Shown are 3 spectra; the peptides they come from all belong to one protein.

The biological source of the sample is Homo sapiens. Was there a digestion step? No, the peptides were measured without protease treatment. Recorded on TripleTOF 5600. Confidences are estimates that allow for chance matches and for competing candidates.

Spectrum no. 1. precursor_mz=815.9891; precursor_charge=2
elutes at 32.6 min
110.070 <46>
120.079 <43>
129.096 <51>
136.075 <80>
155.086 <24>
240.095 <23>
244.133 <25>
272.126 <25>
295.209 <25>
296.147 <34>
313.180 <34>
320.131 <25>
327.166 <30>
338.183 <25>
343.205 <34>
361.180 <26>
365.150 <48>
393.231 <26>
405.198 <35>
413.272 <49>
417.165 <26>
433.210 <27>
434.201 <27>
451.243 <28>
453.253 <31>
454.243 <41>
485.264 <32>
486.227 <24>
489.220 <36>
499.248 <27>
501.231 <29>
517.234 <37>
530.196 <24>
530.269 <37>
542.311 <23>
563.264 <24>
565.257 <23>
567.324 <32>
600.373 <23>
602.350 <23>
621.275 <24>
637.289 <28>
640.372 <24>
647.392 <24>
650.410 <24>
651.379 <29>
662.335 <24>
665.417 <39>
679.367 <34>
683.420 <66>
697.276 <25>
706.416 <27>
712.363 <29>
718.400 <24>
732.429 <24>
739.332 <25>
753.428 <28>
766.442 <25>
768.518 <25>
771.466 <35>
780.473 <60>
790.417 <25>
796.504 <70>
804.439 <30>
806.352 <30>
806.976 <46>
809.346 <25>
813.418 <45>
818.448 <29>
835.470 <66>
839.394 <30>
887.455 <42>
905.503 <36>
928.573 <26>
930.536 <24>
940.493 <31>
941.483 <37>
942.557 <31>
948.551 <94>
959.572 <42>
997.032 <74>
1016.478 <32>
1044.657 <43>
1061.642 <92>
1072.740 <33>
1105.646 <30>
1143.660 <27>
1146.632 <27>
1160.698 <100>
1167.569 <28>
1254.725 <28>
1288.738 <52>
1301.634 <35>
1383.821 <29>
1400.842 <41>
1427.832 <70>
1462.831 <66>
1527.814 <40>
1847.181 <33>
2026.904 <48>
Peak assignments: {"835.470": "y7", "948.551": "y8 +I", "1061.642": "y9 +L", "1160.698": "y10 +V", "1288.738": "y11 +Q", "766.442": "y13++ +SR", "343.205": "b3 +VSR", "683.420": "b6 +QVL", "796.504": "b7 +I", "959.572": "b8 +Y", "1143.660": "b10 +LA", "650.410": "b11++ +R", "771.466": "b13++ +EL", "542.311": "y5-NH3", "818.448": "y7-NH3", "930.536": "y8-H2O", "1427.832": "y12-NH3", "453.253": "b4-H2O", "454.243": "b4-NH3", "665.417": "b6-H2O", "942.557": "b8-NH3", "706.416": "b12-NH3++", "768.518": "a7", "806.976": "p-H2O++", "136.075": "Y immonium"}
ID: VSRQVLIYLARELA (confident)

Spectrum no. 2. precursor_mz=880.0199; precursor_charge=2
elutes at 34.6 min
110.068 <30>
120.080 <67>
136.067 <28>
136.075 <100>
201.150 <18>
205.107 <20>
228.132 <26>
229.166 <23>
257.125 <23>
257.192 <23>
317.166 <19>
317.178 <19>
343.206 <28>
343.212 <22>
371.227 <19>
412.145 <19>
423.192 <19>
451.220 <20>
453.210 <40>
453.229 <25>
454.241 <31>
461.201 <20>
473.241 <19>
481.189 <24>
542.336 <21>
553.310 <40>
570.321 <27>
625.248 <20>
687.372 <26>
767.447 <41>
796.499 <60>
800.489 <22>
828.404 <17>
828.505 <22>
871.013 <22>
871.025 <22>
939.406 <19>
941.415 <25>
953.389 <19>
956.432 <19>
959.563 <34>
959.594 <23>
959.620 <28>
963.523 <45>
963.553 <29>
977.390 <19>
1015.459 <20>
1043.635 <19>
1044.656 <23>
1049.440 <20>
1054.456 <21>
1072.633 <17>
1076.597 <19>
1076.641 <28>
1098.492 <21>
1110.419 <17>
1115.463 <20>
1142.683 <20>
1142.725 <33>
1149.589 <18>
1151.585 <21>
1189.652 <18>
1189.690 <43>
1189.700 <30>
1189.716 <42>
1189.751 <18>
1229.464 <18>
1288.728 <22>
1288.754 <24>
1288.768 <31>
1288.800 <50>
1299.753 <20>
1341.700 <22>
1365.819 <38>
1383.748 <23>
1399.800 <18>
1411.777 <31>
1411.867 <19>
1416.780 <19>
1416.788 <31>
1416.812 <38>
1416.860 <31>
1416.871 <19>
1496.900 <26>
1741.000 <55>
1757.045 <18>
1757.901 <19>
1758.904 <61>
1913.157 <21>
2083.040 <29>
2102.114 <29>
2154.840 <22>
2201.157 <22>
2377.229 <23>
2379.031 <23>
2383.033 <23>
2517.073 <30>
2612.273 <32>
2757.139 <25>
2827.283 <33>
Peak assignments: {"687.372": "y7", "963.523": "y9 +YL", "1076.597": "y10 +I", "1189.690": "y11 +L", "1288.768": "y12 +V", "1416.812": "y13 +Q", "343.206": "b3 +VSR", "570.321": "b5 +QV", "796.499": "b7 +LI", "959.563": "b8 +Y", "1072.633": "b9 +L", "1399.800": "y13-NH3", "454.241": "b4-NH3", "553.310": "b5-NH3", "1411.777": "b12-NH3", "542.336": "a5", "1044.656": "a9", "871.013": "p-H2O++", "136.075": "Y immonium"}
ID: VSRQVLIYLARELAAG (confident)

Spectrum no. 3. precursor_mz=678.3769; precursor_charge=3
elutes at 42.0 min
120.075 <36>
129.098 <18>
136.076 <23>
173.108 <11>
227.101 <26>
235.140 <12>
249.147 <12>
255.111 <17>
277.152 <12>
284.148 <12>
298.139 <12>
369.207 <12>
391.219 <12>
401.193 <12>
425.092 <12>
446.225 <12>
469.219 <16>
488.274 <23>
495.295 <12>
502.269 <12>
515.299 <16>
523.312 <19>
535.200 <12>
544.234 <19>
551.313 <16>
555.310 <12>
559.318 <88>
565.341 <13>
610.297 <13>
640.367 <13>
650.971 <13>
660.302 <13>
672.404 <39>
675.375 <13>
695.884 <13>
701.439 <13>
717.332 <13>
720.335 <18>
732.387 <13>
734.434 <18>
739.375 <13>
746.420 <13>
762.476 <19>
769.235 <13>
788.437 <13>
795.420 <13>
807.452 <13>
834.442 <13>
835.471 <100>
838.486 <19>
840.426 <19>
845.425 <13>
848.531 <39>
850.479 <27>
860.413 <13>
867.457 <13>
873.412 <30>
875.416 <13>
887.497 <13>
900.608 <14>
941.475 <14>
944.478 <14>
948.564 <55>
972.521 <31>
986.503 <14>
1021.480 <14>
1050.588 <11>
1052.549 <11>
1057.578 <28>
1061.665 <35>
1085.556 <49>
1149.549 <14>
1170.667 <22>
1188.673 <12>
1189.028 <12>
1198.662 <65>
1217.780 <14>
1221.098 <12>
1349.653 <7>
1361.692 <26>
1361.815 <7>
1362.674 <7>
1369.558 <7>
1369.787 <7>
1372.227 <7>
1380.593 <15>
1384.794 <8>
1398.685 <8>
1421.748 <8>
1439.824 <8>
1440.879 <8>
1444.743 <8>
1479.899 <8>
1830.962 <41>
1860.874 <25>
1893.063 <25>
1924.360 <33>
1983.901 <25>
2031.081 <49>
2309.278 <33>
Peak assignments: {"488.274": "y4", "559.318": "y5 +A", "672.404": "y6 +L", "835.471": "y7 +Y", "948.564": "y8 +I", "1061.665": "y9 +L", "873.412": "b8", "1085.556": "b10 +VL", "1198.662": "b11 +I", "1361.692": "b12 +Y", "1830.962": "b16", "972.521": "b17++ +L", "807.452": "y14-NH3++", "136.076": "Y immonium", "1362.674": "b12 13C"}
ID: GDETVSRQVLIYLARELA (confident)

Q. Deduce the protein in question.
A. Carboxypeptidase D (CPD, O75976).

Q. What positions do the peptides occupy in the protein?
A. GDETVSRQVLIYLARELA (140-157), VSRQVLIYLARELA (144-157), VSRQVLIYLARELAAG (144-159).

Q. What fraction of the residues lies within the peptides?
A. Of 1380 residues, they cover 20 (1%).